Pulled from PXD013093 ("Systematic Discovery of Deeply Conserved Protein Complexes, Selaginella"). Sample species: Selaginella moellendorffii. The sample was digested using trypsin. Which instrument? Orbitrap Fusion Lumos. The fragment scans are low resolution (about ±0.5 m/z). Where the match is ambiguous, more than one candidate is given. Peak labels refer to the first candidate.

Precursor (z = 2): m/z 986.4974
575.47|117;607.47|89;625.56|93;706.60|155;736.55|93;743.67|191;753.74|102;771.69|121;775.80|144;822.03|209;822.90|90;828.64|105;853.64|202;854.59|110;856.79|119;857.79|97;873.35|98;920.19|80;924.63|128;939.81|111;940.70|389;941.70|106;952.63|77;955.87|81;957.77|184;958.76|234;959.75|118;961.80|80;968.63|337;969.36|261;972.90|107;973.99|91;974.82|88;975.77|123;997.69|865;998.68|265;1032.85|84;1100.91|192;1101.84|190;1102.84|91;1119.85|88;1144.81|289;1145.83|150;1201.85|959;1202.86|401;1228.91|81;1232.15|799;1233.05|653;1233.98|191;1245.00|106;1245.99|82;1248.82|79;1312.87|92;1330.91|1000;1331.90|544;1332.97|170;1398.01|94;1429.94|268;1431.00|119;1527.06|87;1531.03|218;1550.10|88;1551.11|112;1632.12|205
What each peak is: y5 575.47; y6 706.60; y7 853.64; y8 940.70; y9 997.69; y10 1144.81; y11 1201.85; y12 1330.91; y13 1429.94; y14 1531.03; y15 1632.12; y16^2 873.35; b7 771.69; b8 828.64; b9 975.77; b10 1032.85; b11 1119.85; b13 1398.01; b14 1527.06; y12-H2O 1312.87; b6-NH3 625.56; b7-H2O 753.74; b9-H2O 957.77; b9-NH3 958.76; b12-H2O 1248.82; a7 743.67; y7+i 854.59; y8+i 941.70; b9-NH3+i 959.75; y9+i 998.68; y10+i 1145.83; y11+i 1202.86; y12+i 1331.90; y13+i 1431.00
Sequence: LNITTVEGFGSFMESLAR (confident, 99%)
Modifications: none | Molecular formula: C87H138N22O28S | Precursor mass error: +1.6 ppm | Intensity explained: 62% | Neutral mass: 1970.980 Da | Residues whose order the peaks leave open: L1-N2, S15-R18